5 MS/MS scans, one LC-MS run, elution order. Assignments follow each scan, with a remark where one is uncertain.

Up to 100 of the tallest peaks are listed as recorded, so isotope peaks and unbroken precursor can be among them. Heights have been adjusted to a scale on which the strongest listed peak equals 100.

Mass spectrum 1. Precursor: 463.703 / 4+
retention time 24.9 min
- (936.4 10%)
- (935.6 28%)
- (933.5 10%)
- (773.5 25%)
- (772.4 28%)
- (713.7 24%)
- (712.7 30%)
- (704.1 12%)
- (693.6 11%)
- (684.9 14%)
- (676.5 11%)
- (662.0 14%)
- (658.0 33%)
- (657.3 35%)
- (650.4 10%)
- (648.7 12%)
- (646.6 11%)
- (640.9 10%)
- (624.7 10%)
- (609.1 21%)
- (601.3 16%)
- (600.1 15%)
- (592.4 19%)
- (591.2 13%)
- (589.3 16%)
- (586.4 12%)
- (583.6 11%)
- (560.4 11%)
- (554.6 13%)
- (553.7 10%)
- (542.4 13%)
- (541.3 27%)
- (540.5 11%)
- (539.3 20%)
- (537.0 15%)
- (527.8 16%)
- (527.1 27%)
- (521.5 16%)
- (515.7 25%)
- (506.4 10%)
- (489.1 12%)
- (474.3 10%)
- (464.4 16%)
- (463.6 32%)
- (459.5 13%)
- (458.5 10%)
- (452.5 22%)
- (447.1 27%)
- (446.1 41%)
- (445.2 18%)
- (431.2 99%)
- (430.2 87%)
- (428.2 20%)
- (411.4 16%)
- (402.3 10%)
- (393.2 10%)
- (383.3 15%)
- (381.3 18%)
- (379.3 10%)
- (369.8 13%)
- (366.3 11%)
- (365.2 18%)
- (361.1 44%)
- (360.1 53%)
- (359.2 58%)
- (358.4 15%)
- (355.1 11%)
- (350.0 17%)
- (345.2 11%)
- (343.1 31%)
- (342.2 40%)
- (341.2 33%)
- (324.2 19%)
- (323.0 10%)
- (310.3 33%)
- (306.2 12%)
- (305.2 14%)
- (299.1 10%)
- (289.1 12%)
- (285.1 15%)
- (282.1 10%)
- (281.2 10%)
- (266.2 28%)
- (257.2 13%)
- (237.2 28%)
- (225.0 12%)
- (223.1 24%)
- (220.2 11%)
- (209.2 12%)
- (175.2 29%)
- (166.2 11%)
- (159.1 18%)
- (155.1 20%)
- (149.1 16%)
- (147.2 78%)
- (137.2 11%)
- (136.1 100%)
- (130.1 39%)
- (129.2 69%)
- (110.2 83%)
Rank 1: SSVHQPGSHYCQGCAYK (highly likely)
From protein: Cysteine-rich PDZ-binding protein (CRIPT, Q9P021); Protein positions: 63-79
Assignments: y1 +K = 147.2 | y2 +Y = 310.3 | y3 +A = 381.3 | y5 +GC = 541.3 | y7 +CQ = 772.4 | y9(2+) +HY = 537.0 | y11(2+) +GS = 609.1 | y12(2+) +P = 657.3 | b2 +SS = 175.2 | b5 +VHQ = 539.3 | b11(2+) = 592.4 | b13(2+) +QG = 684.9 | y1-H2O = 129.2 | b4-H2O = 393.2 | immonium H = 110.2 | immonium Y = 136.1

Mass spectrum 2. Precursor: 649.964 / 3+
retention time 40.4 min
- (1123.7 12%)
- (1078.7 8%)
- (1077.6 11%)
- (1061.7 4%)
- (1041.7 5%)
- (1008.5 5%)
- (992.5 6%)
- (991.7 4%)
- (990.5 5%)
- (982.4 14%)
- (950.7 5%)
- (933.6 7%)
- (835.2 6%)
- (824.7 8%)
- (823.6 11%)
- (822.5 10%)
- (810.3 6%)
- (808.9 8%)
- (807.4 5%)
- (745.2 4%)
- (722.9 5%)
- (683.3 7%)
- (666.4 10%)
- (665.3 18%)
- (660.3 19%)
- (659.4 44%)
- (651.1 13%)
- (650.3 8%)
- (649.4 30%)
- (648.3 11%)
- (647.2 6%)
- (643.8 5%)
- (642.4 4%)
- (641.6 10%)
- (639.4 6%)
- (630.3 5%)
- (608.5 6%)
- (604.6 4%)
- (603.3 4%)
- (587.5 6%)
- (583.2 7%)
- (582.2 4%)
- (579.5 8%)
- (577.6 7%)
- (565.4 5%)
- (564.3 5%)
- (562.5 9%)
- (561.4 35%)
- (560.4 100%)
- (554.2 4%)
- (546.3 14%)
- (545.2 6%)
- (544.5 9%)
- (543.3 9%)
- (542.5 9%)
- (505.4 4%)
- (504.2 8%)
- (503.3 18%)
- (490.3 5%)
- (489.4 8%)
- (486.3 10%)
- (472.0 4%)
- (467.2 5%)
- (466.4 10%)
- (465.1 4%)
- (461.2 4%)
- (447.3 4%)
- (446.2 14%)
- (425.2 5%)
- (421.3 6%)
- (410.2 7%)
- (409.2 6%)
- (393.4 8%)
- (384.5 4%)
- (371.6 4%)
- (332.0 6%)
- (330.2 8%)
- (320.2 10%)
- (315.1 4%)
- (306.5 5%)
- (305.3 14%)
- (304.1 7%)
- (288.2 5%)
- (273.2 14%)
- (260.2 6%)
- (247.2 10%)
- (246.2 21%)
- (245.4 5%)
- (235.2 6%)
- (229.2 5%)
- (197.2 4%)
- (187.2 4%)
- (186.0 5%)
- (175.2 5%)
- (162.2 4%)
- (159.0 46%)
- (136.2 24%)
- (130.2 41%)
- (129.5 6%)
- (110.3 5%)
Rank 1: none found

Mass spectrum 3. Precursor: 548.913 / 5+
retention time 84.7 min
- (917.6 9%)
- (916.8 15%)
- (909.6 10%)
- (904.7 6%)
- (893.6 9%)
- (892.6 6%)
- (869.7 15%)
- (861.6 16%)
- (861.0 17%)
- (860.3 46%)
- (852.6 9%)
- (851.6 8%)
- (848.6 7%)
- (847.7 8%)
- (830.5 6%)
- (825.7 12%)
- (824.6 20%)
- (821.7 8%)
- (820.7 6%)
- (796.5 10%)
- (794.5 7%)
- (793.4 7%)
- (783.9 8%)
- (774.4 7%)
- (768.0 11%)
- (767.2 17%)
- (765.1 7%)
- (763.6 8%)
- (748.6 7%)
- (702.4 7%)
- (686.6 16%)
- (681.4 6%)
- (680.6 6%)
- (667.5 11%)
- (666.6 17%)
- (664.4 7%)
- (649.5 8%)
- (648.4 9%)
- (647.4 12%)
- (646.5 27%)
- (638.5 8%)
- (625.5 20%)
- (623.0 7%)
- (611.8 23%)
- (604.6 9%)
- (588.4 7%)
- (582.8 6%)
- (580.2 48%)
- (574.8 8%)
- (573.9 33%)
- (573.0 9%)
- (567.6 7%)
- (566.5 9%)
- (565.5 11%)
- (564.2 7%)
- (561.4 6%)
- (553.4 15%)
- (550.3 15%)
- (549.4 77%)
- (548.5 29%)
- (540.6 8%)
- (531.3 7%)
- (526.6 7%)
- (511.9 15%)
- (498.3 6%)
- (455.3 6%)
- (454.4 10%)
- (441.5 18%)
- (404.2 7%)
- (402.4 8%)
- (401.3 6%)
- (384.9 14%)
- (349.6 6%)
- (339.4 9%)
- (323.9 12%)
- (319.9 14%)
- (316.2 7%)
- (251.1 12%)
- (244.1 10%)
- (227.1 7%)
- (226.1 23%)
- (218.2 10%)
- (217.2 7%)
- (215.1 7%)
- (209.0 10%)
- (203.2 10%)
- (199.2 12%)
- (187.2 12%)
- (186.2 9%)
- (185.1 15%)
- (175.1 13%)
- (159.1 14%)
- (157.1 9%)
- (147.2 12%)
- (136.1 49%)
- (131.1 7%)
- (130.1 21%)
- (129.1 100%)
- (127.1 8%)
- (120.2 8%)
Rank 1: DKPLKDVIIADCGKIEVEKPFAIAK (highly likely)
From protein: Peptidyl-prolyl cis-trans isomerase B (PPIB, P23284); Protein positions: 191-215
Assignments: y1 +K = 147.2 | y2 +A = 218.2 | y4 +AI = 402.4 | y6 +PF = 646.5 | y7 +K = 774.4 | y14(2+) = 767.2 | y15(2+) +D = 824.6 | y16(2+) +A = 860.3 | y16(3+) = 573.9 | y17(2+) +I = 916.8 | b2 +DK = 244.1 | b4 +PL = 454.4 | b7 +KDV = 796.5 | b8 +I = 909.6 | b16(3+) = 580.2 | y1-H2O = 129.1 | b2-H2O = 226.1 | b9(2+) or y14(3+) = 511.9 | immonium F = 120.2 | y6+i = 647.4

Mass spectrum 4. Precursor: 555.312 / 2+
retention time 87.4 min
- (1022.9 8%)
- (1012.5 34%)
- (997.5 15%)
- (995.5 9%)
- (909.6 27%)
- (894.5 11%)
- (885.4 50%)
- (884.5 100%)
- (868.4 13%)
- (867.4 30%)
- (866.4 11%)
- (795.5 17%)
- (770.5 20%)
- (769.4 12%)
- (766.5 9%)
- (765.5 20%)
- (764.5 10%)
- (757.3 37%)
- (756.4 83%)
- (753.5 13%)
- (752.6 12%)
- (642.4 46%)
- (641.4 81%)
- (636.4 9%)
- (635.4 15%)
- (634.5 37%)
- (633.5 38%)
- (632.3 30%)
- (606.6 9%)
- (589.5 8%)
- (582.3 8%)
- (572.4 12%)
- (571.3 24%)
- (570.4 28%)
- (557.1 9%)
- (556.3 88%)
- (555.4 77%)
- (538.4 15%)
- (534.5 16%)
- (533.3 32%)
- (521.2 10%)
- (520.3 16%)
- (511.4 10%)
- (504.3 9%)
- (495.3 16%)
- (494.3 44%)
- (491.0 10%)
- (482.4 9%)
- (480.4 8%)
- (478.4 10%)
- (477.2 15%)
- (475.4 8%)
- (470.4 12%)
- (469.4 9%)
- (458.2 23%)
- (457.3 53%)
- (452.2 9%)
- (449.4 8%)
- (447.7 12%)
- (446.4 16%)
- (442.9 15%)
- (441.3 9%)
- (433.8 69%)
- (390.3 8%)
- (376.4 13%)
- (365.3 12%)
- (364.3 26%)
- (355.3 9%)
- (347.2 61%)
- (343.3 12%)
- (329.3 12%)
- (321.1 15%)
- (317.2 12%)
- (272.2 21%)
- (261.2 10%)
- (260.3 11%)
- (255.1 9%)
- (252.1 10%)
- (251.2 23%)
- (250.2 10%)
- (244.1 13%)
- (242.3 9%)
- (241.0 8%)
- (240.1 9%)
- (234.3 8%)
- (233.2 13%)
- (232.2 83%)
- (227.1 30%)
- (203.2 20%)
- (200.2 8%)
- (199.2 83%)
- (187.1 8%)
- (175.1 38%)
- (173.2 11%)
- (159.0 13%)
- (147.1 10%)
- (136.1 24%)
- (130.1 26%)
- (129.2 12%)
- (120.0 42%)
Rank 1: KDVGRPQPGR (more likely than not)
Assignments: y1 +R = 175.1 | y2 +G = 232.2 | y3 +P = 329.3 | y4 +Q = 457.3 | y8 = 866.4 | y8(2+) = 433.8 | b2 +KD = 244.1 | b3 +V = 343.3 | b2-NH3 = 227.1 | b5-H2O = 538.4 | b7-NH3 = 764.5

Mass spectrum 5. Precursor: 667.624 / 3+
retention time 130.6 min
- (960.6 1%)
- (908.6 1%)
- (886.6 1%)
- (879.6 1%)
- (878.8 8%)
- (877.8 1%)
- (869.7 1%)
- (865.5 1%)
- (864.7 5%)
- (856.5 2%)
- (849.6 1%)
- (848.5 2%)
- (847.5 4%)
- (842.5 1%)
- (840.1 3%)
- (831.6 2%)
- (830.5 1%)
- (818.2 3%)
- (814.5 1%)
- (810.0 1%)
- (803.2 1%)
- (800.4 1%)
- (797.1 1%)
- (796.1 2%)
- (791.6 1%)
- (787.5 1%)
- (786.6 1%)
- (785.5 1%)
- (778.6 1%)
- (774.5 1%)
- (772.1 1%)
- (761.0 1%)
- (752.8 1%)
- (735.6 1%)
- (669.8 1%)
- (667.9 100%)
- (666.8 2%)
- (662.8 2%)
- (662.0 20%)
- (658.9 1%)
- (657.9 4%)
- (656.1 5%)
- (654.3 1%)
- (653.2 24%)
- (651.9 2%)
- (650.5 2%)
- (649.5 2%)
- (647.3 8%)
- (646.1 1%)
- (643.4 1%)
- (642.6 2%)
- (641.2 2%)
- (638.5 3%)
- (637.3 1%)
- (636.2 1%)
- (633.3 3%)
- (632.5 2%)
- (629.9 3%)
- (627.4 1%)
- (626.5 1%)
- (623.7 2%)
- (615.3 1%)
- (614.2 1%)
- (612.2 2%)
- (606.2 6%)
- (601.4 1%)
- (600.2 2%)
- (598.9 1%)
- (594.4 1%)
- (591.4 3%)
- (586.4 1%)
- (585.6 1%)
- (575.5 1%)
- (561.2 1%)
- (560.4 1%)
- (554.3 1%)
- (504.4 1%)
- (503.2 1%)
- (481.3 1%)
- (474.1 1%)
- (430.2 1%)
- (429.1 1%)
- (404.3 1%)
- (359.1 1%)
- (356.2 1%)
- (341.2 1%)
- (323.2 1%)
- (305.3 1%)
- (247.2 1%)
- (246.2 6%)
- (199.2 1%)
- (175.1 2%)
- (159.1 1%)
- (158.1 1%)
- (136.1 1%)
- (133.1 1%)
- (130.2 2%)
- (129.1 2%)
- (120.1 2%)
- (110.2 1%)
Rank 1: unassigned

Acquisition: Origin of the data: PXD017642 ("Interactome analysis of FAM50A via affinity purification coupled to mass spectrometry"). Sample from Homo sapiens. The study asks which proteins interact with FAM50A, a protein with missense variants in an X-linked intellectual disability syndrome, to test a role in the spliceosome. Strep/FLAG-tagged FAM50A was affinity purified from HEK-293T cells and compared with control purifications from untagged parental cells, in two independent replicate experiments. Conditions of this sample: strain: HEK-293T/17; material: cells, whole-cell extract; extract: streptavidin affinity purification, on-bead tryptic digest. Protease: trypsin. Data were collected with HCD fragmentation on Orbitrap Fusion. Fragment tolerance: 0.5 m/z.